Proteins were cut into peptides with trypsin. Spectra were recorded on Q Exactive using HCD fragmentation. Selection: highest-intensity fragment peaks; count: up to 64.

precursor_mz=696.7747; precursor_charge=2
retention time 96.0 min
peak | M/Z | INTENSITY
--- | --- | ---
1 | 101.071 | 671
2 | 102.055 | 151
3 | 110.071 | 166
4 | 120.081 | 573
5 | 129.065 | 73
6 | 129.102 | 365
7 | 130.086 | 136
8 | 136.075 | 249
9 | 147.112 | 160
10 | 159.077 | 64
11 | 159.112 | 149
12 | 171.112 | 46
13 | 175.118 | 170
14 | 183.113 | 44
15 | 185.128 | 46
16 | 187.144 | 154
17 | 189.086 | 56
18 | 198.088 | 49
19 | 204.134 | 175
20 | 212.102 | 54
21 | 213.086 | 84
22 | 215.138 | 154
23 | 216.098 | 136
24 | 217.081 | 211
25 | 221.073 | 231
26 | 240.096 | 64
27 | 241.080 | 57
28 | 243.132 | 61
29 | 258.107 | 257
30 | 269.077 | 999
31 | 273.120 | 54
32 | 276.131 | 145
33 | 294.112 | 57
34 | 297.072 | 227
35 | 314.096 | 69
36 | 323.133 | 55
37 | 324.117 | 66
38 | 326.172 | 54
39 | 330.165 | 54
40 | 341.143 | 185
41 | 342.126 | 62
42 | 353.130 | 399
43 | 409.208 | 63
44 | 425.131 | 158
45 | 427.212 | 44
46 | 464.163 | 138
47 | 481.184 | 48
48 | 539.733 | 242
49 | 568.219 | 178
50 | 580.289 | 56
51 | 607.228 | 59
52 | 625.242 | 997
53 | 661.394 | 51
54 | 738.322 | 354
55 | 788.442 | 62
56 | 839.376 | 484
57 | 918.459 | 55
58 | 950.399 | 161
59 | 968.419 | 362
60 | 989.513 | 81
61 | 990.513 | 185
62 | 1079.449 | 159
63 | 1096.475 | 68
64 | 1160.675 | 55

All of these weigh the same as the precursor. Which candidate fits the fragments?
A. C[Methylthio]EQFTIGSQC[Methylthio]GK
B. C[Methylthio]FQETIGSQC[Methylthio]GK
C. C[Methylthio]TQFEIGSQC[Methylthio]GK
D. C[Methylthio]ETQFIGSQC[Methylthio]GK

Option B.

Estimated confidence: very strong
What each peak is: 101.071 imm Q, 102.055 imm E, 120.081 imm F, 129.102 y1-H2O, 130.086 y1-NH3, 147.112 y1, 171.112 internal-IG, 187.144 internal-TI-CO, 198.088 internal-SQ-H2O, 204.134 y2, 215.138 internal-TI, 216.098 internal-SQ, 240.096 internal-QE-H2O, 258.107 internal-QE, 269.077 a2, 273.120 internal-GSQ, 276.131 internal-FQ, 297.072 b2, 353.130 y3, 425.131 b3, 464.163 y4-NH3, 481.184 y4, 539.733 y10-H2O²⁺, 568.219 y5, 607.228 y6-H2O, 625.242 y6, 738.322 y7, 839.376 y8, 950.399 y9-H2O, 968.419 y9, 1079.449 y10-NH3, 1096.475 y10